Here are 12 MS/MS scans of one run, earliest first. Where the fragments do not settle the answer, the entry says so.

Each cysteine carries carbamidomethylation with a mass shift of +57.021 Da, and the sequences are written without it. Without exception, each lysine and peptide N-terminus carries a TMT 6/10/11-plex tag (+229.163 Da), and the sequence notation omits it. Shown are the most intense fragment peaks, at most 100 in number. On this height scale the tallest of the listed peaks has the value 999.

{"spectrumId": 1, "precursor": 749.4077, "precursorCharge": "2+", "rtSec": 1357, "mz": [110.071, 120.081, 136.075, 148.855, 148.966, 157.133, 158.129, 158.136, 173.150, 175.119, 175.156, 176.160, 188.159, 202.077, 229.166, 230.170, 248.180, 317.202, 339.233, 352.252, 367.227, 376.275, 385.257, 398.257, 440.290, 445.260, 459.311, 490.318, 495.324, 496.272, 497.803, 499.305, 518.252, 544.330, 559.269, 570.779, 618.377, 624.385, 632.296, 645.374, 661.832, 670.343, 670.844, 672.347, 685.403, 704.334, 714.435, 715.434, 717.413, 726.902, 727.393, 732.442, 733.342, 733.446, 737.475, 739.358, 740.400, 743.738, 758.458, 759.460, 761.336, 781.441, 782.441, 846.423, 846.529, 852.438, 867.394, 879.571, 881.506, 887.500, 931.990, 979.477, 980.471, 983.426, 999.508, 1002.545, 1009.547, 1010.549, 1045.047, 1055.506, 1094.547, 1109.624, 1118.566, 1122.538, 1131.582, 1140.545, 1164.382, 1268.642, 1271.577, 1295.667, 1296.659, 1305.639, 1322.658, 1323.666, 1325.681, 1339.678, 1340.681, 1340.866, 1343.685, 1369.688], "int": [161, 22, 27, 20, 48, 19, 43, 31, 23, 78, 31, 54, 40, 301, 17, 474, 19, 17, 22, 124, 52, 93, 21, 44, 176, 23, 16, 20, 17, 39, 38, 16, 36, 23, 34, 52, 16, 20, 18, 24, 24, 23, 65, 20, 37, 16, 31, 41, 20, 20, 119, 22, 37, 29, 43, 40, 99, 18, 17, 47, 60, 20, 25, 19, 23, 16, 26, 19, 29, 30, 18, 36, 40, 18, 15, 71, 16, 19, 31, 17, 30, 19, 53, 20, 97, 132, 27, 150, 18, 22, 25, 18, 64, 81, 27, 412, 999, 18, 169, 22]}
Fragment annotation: none
Top candidate: none found

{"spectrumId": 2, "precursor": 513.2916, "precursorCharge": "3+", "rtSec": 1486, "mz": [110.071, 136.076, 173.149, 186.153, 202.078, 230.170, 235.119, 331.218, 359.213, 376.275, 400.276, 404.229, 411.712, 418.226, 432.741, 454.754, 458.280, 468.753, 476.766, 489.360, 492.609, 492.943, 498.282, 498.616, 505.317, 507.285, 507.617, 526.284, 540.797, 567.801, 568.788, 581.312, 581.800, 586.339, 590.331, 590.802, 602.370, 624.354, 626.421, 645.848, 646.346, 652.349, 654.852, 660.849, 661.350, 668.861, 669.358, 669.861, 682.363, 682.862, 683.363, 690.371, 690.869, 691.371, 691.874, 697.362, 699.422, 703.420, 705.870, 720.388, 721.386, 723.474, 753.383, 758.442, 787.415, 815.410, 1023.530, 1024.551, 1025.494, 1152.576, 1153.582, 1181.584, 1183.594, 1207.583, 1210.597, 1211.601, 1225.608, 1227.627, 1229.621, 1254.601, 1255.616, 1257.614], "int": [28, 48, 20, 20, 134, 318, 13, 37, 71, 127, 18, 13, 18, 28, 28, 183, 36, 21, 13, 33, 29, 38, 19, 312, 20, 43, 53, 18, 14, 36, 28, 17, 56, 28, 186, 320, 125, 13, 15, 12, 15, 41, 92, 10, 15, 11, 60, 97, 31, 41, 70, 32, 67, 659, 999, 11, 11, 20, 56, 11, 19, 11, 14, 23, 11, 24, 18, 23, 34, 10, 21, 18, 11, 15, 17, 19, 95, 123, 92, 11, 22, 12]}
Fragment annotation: none
Top candidate: no reliable match

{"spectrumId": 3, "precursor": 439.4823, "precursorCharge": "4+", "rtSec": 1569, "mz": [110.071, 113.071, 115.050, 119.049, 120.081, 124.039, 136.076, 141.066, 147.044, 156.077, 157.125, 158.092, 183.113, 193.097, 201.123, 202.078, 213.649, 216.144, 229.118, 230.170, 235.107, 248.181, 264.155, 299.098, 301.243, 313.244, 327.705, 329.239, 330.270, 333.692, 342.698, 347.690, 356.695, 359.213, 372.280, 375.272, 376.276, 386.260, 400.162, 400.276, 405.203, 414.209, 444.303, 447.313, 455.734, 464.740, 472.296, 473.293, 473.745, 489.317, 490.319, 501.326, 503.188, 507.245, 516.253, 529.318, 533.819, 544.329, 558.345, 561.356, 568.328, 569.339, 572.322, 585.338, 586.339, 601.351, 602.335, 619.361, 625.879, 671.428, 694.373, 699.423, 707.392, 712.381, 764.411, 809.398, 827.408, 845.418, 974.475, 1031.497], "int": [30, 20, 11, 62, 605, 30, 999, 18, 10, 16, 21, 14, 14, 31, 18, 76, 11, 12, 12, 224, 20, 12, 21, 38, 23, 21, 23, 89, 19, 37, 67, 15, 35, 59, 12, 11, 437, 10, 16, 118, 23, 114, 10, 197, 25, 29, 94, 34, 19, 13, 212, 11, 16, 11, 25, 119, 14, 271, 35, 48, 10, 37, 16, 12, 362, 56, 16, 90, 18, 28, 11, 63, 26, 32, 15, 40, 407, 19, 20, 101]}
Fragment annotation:
- 376.276: y1
- 447.313: y2
- 561.356: y3
- 329.239: b1
- 400.276: b2
- 529.318: b3
- 586.339: b4
- 712.381: b6
- 827.408: b7
- 974.475: b8
- 1031.497: b9
- 544.329: y3-NH3
- 707.392: y4-NH3
- 764.411: y5-NH3
- 568.328: b4-H2O
- 694.373: b6-H2O
- 809.398: b7-H2O
- 301.243: a1
- 372.280: a2
- 501.326: a3
- 558.345: a4
- 299.098: int(GS(-h2o)GD)
- 120.081: immonium F
- 136.076: immonium Y
- 230.170: intact tag
Top candidate: VAEGS(-h2o)GDFGYNAK
Match probability: 0.85
Alternative assignments: another sequence or form - 0.15
Monoisotopic mass: 1753.9041 Da | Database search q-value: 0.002

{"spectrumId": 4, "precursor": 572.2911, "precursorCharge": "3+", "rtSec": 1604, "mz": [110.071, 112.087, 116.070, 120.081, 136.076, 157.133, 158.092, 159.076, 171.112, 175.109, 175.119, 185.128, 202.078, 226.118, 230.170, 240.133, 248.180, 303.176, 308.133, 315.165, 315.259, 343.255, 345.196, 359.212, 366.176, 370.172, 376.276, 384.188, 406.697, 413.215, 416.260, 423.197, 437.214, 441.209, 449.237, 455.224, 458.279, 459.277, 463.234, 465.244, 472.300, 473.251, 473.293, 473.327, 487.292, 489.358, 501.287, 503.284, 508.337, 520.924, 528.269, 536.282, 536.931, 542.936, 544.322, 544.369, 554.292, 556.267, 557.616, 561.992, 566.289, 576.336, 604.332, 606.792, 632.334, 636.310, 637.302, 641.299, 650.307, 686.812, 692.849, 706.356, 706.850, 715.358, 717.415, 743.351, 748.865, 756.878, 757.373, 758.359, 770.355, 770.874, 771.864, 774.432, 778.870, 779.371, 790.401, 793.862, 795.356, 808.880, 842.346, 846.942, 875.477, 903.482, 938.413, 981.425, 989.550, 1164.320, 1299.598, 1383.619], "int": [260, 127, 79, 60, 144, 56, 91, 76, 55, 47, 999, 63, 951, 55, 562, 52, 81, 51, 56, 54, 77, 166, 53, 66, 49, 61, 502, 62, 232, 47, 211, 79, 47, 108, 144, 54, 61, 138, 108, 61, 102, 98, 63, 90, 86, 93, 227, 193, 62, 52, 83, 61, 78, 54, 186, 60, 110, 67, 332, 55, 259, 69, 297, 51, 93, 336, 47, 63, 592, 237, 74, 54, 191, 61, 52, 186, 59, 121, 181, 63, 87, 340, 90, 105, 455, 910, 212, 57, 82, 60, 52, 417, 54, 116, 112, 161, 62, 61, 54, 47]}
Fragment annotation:
- 175.119: y1
- 303.176: y2
- 416.260: y3
- 632.334: y5
- 790.401: y7
- 556.267: y10++
- 606.792: y11++
- 686.812: y12++
- 343.255: b1
- 503.284: b2
- 604.332: b3
- 717.415: b4
- 774.432: b5
- 1299.598: b10
- 158.092: y1-NH3
- 528.269: y4-NH3
- 981.425: y9-NH3
- 315.259: a1
- 576.336: a3
- 566.289: p-H2O+++
- 112.087: immonium R-NH3
- 230.170: intact tag
Top candidate: LCTIGEGTSEIQR with a sodium ion in place of a proton (+21.982 Da); the site is not settled
Match probability: 0.90
Alternative assignments: none in contention

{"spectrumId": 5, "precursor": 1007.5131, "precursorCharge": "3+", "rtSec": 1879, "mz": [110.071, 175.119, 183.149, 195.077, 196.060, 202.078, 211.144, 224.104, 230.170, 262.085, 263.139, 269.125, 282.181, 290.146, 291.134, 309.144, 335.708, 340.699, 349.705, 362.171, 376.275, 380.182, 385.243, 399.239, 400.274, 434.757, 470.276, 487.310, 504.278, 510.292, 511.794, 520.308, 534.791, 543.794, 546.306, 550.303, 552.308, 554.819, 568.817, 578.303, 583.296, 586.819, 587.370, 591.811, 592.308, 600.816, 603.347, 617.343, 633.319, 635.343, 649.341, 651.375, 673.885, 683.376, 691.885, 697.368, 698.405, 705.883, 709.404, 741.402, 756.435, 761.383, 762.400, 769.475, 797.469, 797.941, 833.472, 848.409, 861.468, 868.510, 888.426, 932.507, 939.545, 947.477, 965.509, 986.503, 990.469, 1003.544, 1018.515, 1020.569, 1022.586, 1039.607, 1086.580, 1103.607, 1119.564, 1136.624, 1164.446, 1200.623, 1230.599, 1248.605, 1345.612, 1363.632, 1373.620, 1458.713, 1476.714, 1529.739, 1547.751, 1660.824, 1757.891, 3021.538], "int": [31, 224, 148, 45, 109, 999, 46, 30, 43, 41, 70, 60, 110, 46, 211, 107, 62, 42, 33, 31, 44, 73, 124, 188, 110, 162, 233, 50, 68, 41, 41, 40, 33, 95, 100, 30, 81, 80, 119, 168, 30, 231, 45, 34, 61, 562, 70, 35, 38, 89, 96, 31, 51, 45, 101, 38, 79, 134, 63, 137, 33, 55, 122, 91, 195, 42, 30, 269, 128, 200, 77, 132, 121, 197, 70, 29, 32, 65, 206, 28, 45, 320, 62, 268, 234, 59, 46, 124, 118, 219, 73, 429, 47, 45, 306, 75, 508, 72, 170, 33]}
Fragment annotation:
- 175.119: y1
- 290.146: y2
- 504.278: y4
- 633.319: y5
- 761.383: y6
- 848.409: y7
- 947.477: y8
- 1018.515: y9
- 400.274: b2
- 487.310: b3
- 762.400: b5
- 861.468: b6
- 932.507: b7
- 1003.544: b8
- 698.405: b5-CH4SO
- 797.469: b6-CH4SO
- 868.510: b7-CH4SO
- 939.545: b8-CH4SO
- 833.472: a6
- 230.170: intact tag
Top candidate: AVSM(ox)QVAAMNPIALDENAVSQETIDR picked at isotope +2
Match probability: 0.98
Alternative assignments: none in contention
Monoisotopic mass: 3017.5001 Da | From protein: Elongation factor Ts (tsf, A0A0N0ZSR6) | Protein positions: 179-204

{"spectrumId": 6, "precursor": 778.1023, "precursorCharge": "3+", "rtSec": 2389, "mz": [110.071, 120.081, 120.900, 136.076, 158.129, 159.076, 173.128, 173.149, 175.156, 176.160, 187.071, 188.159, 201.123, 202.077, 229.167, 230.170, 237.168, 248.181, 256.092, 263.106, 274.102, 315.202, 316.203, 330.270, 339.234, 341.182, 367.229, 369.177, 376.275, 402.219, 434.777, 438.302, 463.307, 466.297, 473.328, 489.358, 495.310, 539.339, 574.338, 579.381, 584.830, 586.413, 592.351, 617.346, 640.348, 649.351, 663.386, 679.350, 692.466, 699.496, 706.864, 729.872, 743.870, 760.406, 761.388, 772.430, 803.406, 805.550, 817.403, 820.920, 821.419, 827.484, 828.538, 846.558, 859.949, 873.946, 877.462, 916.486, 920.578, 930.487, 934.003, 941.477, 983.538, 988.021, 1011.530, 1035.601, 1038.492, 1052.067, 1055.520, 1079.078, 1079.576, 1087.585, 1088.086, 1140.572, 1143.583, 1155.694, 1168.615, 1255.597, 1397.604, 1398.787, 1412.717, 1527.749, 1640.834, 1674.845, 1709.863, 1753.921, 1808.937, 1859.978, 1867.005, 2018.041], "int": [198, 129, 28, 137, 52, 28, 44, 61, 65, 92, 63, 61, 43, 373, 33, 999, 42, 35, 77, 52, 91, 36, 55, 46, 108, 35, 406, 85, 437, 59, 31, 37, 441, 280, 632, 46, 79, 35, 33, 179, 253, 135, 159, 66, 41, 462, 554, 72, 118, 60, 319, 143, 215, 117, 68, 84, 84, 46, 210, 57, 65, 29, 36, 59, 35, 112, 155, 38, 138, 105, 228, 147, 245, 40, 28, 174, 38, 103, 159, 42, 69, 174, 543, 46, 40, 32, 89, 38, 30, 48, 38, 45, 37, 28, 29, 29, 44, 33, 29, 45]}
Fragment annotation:
- 376.275: y1
- 473.328: y2
- 237.168: y2++
- 586.413: y3
- 699.496: y4
- 846.558: y5
- 584.830: y8++
- 649.351: y9++
- 1412.717: y10
- 706.864: y10++
- 1527.749: y11
- 1640.834: y12
- 820.920: y12++
- 1753.921: y13
- 877.462: y13++
- 1867.005: y14
- 934.003: y14++
- 983.538: y15++
- 367.229: b1
- 466.297: b2
- 579.381: b3
- 692.466: b4
- 805.550: b5
- 920.578: b6
- 1035.601: b7
- 743.870: b11++
- 817.403: b12++
- 873.946: b13++
- 1859.978: b14
- 930.487: b14++
- 640.348: y9-H2O++
- 339.234: a1
- 438.302: a2
- 772.430: p-NH3+++
- 159.076: int(EG-CO)
- 187.071: int(EG)
- 110.071: immonium H
- 120.081: immonium F
- 230.170: intact tag
- 821.419: y12++ M+1
Top candidate: HVILLDDEGNEFILPK + a sodium ion in place of a proton (+21.982 Da) (site open)
Match probability: 0.90
Alternative assignments: none in contention

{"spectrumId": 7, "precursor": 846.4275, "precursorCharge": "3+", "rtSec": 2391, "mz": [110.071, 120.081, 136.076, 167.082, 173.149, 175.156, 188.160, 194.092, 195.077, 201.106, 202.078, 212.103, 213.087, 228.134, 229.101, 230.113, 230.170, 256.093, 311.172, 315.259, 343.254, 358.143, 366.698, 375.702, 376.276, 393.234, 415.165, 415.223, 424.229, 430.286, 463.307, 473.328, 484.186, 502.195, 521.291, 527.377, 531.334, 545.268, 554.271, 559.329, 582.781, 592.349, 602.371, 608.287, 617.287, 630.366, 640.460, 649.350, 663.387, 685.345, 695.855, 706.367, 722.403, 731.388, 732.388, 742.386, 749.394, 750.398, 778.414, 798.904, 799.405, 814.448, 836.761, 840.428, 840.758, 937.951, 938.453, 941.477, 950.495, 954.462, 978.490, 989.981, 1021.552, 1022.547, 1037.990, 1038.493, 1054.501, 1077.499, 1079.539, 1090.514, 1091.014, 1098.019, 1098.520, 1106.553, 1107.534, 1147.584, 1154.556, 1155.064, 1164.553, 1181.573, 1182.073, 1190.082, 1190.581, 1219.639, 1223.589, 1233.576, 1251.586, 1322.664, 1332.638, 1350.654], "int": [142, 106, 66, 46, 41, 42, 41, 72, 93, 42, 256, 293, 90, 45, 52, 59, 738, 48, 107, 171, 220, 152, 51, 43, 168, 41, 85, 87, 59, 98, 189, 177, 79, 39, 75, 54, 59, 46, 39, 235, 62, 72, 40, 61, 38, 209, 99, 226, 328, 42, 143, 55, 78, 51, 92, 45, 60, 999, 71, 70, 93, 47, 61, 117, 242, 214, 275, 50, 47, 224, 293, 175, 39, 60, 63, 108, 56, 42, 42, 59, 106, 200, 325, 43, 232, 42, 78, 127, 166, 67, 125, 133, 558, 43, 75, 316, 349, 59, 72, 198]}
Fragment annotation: none
Top candidate: no confident match

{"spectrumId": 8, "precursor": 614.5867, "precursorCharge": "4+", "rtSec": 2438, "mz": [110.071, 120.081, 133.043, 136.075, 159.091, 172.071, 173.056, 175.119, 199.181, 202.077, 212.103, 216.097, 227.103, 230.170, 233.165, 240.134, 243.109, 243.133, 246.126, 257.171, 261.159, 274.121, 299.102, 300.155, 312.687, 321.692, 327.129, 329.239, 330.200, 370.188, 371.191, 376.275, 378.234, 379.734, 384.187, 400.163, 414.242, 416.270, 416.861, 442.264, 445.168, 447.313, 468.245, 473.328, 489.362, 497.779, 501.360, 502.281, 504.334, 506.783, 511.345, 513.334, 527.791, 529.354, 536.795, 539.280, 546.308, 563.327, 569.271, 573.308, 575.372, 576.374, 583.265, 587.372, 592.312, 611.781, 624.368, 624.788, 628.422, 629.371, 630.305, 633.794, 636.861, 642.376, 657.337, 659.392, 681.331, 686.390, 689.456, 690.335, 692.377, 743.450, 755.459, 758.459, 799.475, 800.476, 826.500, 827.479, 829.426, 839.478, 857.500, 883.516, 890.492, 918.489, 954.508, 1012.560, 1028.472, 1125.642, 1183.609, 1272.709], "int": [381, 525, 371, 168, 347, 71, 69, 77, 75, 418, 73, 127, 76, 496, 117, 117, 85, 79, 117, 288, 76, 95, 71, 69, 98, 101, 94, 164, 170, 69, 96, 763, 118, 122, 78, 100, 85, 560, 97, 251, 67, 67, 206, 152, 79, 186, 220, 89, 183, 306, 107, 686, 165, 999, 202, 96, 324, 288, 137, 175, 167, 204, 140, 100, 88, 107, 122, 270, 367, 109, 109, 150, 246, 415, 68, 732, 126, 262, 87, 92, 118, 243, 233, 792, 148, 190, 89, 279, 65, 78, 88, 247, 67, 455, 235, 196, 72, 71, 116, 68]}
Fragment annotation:
- 376.275: y1
- 513.334: y2
- 257.171: y2++
- 642.376: y3
- 321.692: y3++
- 755.459: y4
- 378.234: y4++
- 826.500: y5
- 883.516: y6
- 442.264: y6++
- 1012.560: y7
- 506.783: y7++
- 1125.642: y8
- 563.327: y8++
- 1272.709: y9
- 636.861: y9++
- 329.239: b1
- 416.270: b2
- 529.354: b3
- 628.422: b4
- 743.450: b5
- 800.476: b6
- 857.500: b7
- 954.508: b8
- 1183.609: b10
- 624.368: y3-H2O
- 312.687: y3-H2O++
- 497.779: y7-H2O++
- 692.377: y10-NH3++
- 511.345: b3-H2O
- 839.478: b7-H2O
- 501.360: a3
- 173.056: int(DG)
- 233.165: int(FL-CO)
- 243.133: int(LE)
- 261.159: int(FL)
- 300.155: int(LEG)
- 327.129: int(D(-h2o)TQ)
- 371.191: int(LEGA)
- 110.071: immonium H
- 120.081: immonium F
- 230.170: intact tag
Top candidate: VSIVDGGD(-h2o)TQFLEGALEHK
Match probability: 0.75
Alternative assignments: VSIVDGGDT(-h2o)QFLEGALEHK - 0.15; another sequence or form - 0.10
The fragments leave the site open.

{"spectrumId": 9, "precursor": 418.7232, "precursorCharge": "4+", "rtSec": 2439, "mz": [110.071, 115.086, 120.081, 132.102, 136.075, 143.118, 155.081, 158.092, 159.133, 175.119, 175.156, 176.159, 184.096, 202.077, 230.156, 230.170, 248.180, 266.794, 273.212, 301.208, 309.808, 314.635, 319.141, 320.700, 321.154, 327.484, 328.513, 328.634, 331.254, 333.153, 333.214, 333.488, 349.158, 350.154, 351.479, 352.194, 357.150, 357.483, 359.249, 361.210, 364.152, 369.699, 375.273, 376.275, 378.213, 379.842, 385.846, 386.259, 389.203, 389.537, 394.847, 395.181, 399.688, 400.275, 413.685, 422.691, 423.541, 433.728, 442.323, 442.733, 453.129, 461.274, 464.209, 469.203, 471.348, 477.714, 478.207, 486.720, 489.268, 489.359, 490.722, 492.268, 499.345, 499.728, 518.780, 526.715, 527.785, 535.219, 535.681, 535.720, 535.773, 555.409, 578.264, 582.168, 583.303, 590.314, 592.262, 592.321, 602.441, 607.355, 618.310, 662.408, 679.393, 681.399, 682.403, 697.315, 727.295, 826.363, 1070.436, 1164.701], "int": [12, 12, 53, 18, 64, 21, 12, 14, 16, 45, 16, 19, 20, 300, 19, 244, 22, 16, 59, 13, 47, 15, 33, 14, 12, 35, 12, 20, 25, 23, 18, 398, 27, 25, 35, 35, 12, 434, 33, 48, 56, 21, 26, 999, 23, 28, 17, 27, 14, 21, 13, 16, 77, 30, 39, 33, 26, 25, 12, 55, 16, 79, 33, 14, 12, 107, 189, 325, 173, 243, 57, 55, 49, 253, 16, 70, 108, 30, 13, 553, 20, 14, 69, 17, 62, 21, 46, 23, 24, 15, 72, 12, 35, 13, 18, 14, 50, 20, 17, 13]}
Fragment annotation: none
Top candidate: no peptide assigned

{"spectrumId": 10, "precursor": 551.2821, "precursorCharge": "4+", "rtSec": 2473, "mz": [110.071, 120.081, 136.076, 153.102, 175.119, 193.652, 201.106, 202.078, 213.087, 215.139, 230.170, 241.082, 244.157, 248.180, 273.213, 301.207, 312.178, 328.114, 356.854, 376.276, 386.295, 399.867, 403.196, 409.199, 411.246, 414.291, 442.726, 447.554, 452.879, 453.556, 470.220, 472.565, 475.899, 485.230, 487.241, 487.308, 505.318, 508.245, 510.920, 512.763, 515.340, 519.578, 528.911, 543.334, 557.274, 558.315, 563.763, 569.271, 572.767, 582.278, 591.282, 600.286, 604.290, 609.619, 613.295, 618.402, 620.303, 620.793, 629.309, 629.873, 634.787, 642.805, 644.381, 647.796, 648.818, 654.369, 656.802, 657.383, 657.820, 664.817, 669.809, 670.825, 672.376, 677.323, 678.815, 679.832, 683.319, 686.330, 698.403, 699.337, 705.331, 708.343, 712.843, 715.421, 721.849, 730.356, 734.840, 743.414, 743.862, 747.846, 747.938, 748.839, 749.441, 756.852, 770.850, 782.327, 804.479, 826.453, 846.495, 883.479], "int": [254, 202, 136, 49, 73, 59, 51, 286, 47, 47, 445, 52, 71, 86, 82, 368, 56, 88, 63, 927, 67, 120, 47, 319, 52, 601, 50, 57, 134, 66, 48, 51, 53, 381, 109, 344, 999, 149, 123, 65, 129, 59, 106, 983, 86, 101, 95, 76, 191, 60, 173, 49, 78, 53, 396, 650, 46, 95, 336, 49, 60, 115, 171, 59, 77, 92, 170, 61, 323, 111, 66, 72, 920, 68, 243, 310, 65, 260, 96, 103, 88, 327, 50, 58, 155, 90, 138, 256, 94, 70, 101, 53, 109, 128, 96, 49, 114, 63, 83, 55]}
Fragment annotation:
- 376.276: y1
- 505.318: y2
- 618.402: y3
- 749.441: y4
- 846.495: y5
- 572.767: y7++
- 629.309: y8++
- 679.832: y9++
- 730.356: y10++
- 301.207: b1
- 414.291: b2
- 543.334: b3
- 672.376: b4
- 743.414: b5
- 487.308: y2-H2O
- 244.157: y2-H2O++
- 563.763: y7-H2O++
- 620.303: y8-H2O++
- 620.793: y8-NH3++
- 670.825: y9-H2O++
- 721.849: y10-NH3++
- 654.369: b4-H2O
- 826.453: b6-H2O
- 273.213: a1
- 386.295: a2
- 515.340: a3
- 644.381: a4
- 715.421: a5
- 215.139: int(TL)
- 230.170: intact tag
Top candidate: AIEEATTLEMPMLEK, carrying a calcium ion in place of two protons (+37.947 Da) at an undetermined site
Match probability: 0.90
Alternative assignments: none in contention

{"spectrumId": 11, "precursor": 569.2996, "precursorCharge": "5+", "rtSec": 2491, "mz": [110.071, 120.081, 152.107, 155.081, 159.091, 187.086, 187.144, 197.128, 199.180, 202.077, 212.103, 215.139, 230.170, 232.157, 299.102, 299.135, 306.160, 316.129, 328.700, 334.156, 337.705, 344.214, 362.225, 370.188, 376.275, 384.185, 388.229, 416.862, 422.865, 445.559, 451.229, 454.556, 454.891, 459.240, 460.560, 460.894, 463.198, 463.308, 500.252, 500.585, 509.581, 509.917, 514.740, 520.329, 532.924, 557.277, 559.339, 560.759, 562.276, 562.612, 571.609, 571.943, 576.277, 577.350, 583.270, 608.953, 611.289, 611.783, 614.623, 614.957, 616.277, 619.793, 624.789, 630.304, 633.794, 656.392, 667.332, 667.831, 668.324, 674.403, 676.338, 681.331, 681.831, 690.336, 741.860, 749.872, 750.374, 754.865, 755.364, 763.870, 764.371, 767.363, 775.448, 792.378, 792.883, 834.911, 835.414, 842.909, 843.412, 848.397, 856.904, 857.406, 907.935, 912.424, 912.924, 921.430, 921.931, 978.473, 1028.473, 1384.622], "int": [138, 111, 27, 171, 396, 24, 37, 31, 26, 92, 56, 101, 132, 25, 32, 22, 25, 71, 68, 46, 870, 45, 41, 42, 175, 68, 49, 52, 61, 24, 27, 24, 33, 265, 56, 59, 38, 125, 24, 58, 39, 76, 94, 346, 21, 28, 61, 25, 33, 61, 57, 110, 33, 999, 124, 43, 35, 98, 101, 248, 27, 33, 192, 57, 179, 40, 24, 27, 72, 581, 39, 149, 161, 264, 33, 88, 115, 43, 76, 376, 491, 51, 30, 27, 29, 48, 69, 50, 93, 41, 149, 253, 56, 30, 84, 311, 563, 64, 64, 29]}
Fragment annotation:
- 376.275: y1
- 463.308: y2
- 232.157: y2++
- 520.329: y3
- 577.350: y4
- 674.403: y5
- 337.705: y5++
- 775.448: y6
- 388.229: y6++
- 344.214: b1
- 459.240: b2
- 630.304: b5
- 767.363: b6
- 384.185: b6++
- 1028.473: b8
- 514.740: b8++
- 583.270: b9++
- 633.794: b10++
- 422.865: b10+++
- 690.336: b11++
- 460.560: b11+++
- 763.870: b12++
- 509.581: b12+++
- 856.904: b13++
- 571.609: b13+++
- 921.430: b14++
- 614.623: b14+++
- 559.339: y4-H2O
- 656.392: y5-H2O
- 328.700: y5-H2O++
- 624.789: b10-H2O++
- 681.331: b11-H2O++
- 754.865: b12-H2O++
- 755.364: b12-NH3++
- 848.397: b13-NH3++
- 912.424: b14-H2O++
- 912.924: b14-NH3++
- 155.081: int(PG)
- 187.144: int(TL-CO)
- 197.128: int(TL-H2O)
- 212.103: int(PGG)
- 215.139: int(TL)
- 299.135: int(PGGS)
- 306.160: int(FW-CO)
- 316.129: int(WE)
- 334.156: int(FW)
- 463.198: int(FWE)
- 576.277: int(LFWE)
- 110.071: immonium H
- 120.081: immonium F
- 159.091: immonium W
- 230.170: intact tag
- 460.894: b11+++ M+1
- 571.943: b13+++ M+1
- 681.831: b11-H2O++ M+1
- 764.371: b12++ M+1
- 857.406: b13++ M+1
- 921.931: b14++ M+1
Top candidate: NN(deam)GGGHFNHTLFWEILTPGGSK
Match probability: 0.95
Alternative assignments: none in contention
Monoisotopic mass: 2841.4604 Da | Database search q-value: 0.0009

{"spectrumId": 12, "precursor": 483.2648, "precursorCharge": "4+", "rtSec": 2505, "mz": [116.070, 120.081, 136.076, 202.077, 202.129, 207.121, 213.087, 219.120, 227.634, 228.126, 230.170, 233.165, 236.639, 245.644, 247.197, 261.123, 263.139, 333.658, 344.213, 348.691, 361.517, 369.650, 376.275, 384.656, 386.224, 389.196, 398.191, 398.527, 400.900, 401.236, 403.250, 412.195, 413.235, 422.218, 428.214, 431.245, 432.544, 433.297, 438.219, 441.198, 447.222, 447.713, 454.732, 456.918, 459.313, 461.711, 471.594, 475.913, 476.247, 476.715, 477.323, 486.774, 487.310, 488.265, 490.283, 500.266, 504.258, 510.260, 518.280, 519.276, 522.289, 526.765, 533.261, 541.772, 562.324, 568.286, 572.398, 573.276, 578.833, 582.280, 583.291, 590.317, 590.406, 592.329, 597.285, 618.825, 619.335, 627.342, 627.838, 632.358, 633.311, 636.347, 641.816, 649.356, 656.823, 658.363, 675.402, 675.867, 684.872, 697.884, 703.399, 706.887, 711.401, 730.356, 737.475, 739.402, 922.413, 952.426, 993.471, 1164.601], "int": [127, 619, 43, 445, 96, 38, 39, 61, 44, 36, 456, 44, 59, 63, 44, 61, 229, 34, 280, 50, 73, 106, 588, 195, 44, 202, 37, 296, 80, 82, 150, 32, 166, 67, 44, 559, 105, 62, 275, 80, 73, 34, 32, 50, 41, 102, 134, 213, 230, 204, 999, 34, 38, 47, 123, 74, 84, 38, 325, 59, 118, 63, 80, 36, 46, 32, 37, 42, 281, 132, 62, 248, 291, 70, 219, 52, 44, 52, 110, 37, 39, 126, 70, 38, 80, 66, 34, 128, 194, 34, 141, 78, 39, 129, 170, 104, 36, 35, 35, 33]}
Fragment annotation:
- 376.275: y1
- 477.323: y2
- 590.406: y3
- 737.475: y4
- 658.363: y9++
- 706.887: y10++
- 344.213: b1
- 431.245: b2
- 518.280: b3
- 952.426: b7
- 459.313: y2-H2O
- 572.398: y3-H2O
- 649.356: y9-H2O++
- 697.884: y10-H2O++
- 413.235: b2-H2O
- 500.266: b3-H2O
- 403.250: a2
- 490.283: a3
- 120.081: immonium F
- 230.170: intact tag
Top candidate: NSSPDLAIQFLTK with a calcium ion in place of two protons (+37.947 Da); the site is not settled
Match probability: 0.90
Alternative assignments: none in contention

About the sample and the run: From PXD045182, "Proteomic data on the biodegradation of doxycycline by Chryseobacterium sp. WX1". The material is from Chryseobacterium sp. P567. Experimental condition: strain: WX1; material: cells; time: 24 h; medium: doxycycline degradation medium. Enzyme: trypsin. Instrument and fragmentation method: Orbitrap Exploris 480, HCD.